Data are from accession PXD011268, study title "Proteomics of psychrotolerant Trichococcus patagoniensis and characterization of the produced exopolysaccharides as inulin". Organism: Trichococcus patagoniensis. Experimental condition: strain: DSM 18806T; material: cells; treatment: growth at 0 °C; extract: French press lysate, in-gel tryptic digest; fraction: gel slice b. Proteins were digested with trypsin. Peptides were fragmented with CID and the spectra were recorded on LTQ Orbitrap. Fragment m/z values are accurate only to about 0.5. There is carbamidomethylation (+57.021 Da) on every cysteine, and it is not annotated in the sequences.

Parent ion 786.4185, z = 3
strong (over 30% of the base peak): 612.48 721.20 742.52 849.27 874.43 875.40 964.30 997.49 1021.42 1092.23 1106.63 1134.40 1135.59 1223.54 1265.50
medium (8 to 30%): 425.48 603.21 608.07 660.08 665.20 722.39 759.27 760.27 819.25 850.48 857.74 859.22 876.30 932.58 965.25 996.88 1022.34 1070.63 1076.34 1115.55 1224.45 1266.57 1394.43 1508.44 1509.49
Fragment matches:
608.07 y5
721.20 y6
849.27 y7
964.30 y8
1223.54 y10
612.48 y10 2+
742.52 y12 2+
603.21 b5
759.27 b7
874.43 b8
1021.42 b9
1134.40 b10
1265.50 b11
1508.44 b13
819.25 b14 2+
932.58 b16 2+
997.49 b17 2+
665.20 b17 3+
1070.63 b18 2+
722.39 y6 isotope
965.25 y8 isotope
1022.34 b9 isotope
1135.59 b10 isotope
1224.45 y10 isotope
1266.57 b11 isotope
1509.49 b13 isotope
Putative peptide: RVALYGVDFLMQDKLNEFAK
Certainty: firm, 99%
Lower-ranked matches: none in contention
Molecular formula: C108H169N27O30S
Precursor mass error: +3.7 ppm
Cleavages seen: 13 of 19
Measured neutral mass: 2356.234 Da
Order not fixed by the main ion series: R1-Y5, G6-V7, A19-K20